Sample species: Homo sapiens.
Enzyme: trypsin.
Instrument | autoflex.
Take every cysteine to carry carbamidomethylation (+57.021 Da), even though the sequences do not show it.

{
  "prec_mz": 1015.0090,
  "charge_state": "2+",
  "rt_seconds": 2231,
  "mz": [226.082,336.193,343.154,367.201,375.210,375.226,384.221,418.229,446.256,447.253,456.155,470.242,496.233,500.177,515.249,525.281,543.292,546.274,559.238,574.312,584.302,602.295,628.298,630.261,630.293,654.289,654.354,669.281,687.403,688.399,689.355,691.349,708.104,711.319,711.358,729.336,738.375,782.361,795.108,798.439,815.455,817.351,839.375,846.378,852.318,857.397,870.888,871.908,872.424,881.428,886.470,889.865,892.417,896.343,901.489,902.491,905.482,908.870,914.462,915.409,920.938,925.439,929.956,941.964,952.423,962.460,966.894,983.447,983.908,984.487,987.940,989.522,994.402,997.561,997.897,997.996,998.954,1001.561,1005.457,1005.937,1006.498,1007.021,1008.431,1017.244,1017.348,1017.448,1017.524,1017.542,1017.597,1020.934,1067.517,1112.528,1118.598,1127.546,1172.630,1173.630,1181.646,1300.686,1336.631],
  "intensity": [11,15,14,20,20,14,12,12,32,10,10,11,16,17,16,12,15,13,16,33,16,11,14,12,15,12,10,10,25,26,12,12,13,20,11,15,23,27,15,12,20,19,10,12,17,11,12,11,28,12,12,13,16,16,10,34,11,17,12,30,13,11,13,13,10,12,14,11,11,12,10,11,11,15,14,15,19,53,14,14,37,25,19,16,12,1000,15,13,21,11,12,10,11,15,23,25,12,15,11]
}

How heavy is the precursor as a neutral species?
2028.003 Da, from (m/z − 1.00728) × 2.

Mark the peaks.
- 375.23: y3
- 446.26: y4
- 574.31: y5
- 687.40: y6
- 815.46: y7
- 902.49: y8
- 1001.56: y9
- 1172.63: y11
- 1300.69: y12
- 929.96: y17++
- 384.22: b4
- 628.30: b6
- 729.34: b7
- 857.40: b8
- 1127.55: b11
- 798.44: y7-NH3
- 871.91: y16-NH3++
- 920.94: y17-H2O++
- 367.20: b4-NH3
- 496.23: b5-NH3
- 711.32: b7-H2O
- 839.38: b8-H2O
- 1006.50: p-NH3++
- 1173.63: y11 M+1

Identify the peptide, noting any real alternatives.
AVVNEDTQGNVSQLQAEVK
Confidence: secure, 99%